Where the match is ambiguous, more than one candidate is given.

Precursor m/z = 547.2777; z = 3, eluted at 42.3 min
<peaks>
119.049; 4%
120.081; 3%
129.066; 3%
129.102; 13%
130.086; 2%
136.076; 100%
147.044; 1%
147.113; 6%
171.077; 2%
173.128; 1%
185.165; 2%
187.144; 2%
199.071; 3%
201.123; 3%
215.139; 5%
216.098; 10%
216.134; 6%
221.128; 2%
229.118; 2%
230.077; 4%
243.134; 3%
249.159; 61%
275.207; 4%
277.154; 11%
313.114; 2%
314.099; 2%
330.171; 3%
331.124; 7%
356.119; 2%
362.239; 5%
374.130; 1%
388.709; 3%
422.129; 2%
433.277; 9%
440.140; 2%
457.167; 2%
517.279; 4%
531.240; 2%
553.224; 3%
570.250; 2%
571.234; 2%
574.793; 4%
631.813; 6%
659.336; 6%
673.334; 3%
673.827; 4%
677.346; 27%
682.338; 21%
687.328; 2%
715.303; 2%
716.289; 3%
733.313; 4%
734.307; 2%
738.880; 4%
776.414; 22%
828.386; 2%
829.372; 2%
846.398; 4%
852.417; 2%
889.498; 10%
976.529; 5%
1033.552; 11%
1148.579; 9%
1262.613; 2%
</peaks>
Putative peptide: YLTNDGSLVEDASKK - confident
PTMs: none
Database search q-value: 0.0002
Observed mass: 1638.811 Da
Residues the ladder does not order: E10-D11
Labelled peaks:
- y1, 147.11
- y2, 275.21
- y3, 362.24
- y4, 433.28
- y6, 677.35
- y7, 776.41
- y7^2, 388.71
- y8, 889.50
- y9, 976.53
- y10, 1033.55
- y10^2, 517.28
- y11, 1148.58
- y11^2, 574.79
- y12, 1262.61
- y12^2, 631.81
- y13^2, 682.34
- y14^2, 738.88
- b2, 277.15
- y1-18, 129.10
- y1-17, 130.09
- y6-18, 659.34
- y6-18^2, 330.17
- y13-18^2, 673.33
- y13-17^2, 673.83
- b7-18, 733.31
- b8-18, 846.40
- a2, 249.16
- SL-28 internal, 173.13
- LT-28 internal, 187.14
- SL internal, 201.12
- LT internal, 215.14
- TN internal, 216.10
- SK internal, 216.13
- VE internal, 229.12
- ND internal, 230.08
- TND-18 internal, 313.11
- TND internal, 331.12
- NDGS internal, 374.13
- immonium Y, 136.08

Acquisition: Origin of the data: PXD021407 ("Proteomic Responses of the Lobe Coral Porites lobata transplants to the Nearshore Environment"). The sample was taken from Porites lobata. Conditions of this sample: material: coral fragment; extract: host S9 post-mitochondrial protein fraction, tryptic digest. Proteins were digested with trypsin. MS instrument: Q Exactive | fragmentation: HCD.